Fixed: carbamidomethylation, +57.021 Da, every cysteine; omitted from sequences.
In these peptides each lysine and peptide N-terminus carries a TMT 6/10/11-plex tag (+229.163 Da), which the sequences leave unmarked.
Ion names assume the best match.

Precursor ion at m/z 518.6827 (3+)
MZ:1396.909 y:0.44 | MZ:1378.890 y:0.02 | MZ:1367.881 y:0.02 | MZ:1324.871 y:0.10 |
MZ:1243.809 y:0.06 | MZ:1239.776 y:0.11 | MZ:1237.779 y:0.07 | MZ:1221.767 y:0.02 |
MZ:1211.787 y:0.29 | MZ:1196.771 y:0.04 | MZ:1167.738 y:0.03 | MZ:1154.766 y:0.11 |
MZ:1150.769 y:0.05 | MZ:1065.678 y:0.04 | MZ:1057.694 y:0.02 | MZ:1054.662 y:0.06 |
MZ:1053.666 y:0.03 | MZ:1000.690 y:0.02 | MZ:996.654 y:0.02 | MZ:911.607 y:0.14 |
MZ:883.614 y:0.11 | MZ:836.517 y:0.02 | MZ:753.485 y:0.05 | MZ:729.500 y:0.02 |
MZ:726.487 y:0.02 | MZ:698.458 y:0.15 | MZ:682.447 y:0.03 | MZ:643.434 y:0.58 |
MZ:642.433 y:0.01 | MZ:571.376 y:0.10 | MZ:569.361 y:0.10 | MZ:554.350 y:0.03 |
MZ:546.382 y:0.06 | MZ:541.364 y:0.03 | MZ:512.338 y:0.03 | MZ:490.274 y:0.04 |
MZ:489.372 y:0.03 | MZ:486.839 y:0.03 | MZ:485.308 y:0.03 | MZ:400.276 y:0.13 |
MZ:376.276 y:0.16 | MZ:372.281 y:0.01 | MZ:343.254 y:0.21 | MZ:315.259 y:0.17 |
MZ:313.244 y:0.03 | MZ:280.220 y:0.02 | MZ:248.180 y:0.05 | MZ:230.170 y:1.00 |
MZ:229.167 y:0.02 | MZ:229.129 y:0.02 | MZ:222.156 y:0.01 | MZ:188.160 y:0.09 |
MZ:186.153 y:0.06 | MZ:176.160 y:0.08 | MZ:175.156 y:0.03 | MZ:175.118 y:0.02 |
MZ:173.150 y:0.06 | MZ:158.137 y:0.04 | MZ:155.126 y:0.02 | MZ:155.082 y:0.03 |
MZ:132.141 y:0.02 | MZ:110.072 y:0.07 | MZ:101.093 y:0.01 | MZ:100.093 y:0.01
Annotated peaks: cleaved tag = 230.170, a1 = 315.259, b1 = 343.254, a2 = 372.281, y1 = 376.276, b2 = 400.276, PGK internal = 512.338, y3 = 546.382, b4 = 554.350, GPGK internal = 569.361, y4 = 643.434, a5 = 883.614, b5 = 911.607, y5 = 1000.690, b7 = 1065.678, y7 = 1154.766, y8 = 1211.787
Peptide matches:
#1 LGPGKPGLK - 99%
Share of listed intensity explained: 57%; From protein: Survival motor neuron protein (SMN1, Q16637)

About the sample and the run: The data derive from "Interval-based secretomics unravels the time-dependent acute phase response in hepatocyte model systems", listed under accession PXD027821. Sample: Homo sapiens. Secretomes dried, processed by SP3, digested with trypsin/LysC, TMT-labelled, pooled, high-pH reversed-phase fractionated into 8 fractions; nanoLC C18 50 cm, DDA on Q Exactive Plus or Orbitrap Fusion Lumos. Sample conditions: material: secretome (cell culture supernatant). The peptides come from proteins digested with trypsin.